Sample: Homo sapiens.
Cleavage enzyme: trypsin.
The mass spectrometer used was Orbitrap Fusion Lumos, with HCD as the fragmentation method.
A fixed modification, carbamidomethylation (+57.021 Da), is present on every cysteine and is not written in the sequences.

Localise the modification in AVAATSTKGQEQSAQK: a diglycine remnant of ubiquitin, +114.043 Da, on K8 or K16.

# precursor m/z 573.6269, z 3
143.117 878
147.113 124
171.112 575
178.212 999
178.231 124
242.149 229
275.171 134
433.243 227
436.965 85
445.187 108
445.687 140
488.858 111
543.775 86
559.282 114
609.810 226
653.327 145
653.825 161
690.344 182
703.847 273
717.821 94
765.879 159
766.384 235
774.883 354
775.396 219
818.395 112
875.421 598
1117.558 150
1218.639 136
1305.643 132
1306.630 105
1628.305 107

With the modification on K8 there is a fit to y4 at 433.243, y6 at 690.344 and y8 at 875.421; with it on K16 there is not. The site is K8: AVAATSTK[+114.0429]GQEQSAQK.

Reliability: high
Assigned peaks:
* 143.12 = a2
* 147.11 = y1
* 171.11 = b2
* 242.15 = b3
* 275.17 = y2
* 433.24 = y4
* 559.28 = y9^2
* 609.81 = y10^2
* 653.33 = y11^2
* 653.83 = y11^2+i
* 690.34 = y6
* 703.85 = y12^2
* 765.88 = y14-H2O^2
* 766.38 = y14-H2O^2+i
* 774.88 = y14^2
* 818.40 = y7
* 875.42 = y8
* 1117.56 = y9
* 1305.64 = y11